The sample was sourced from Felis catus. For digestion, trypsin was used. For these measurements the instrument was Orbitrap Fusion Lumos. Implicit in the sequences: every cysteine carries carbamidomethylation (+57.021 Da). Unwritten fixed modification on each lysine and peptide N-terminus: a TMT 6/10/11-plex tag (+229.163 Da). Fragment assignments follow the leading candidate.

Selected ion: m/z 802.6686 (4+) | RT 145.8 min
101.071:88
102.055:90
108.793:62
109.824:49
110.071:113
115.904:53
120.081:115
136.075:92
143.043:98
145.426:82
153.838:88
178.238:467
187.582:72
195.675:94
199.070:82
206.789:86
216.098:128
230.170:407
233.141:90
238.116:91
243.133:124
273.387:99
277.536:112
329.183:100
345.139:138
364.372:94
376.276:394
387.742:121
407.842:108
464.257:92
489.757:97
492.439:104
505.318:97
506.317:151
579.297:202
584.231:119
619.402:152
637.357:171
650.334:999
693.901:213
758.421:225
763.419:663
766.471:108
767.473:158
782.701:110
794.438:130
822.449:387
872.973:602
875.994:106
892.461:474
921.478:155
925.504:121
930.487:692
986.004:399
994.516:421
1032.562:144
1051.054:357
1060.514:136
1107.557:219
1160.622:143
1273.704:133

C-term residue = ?
Lysine, written K.

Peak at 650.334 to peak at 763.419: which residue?
It works out to 113.085, which fits leucine or isoleucine (L/I) (residue mass 113.084).

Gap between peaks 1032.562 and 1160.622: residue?
Here the gap is 128.060, a match for glutamine (Q) with its residue mass of 128.059.

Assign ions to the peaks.
101.071 [Imm-Q], 102.055 [Imm-E], 120.081 [Imm-F], 216.098 [int. SQ], 230.170 [cleaved tag], 243.133 [int. LE], 329.183 [int. SQL], 345.139 [int. ESQ], 376.276 [y1], 387.742 [y4++], 579.297 [b3], 637.357 [y8++], 650.334 [b4], 693.901 [y9++], 758.421 [y10++], 763.419 [b5], 822.449 [y11++], 872.973 [y12++], 892.461 [b6], 921.478 [y13-H2O++], 930.487 [y13++], 986.004 [y14-NH3++], 994.516 [y14++], 1032.562 [y6], 1051.054 [y15++], 1107.557 [b8], 1160.622 [y7], 1273.704 [y8]

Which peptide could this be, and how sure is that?
DFSALESQLQDTQELLQEENRQK
Reliability: 0.99

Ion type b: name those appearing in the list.
b3, b4, b5, b6 and b8.

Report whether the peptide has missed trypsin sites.
It contains 1, located after R21.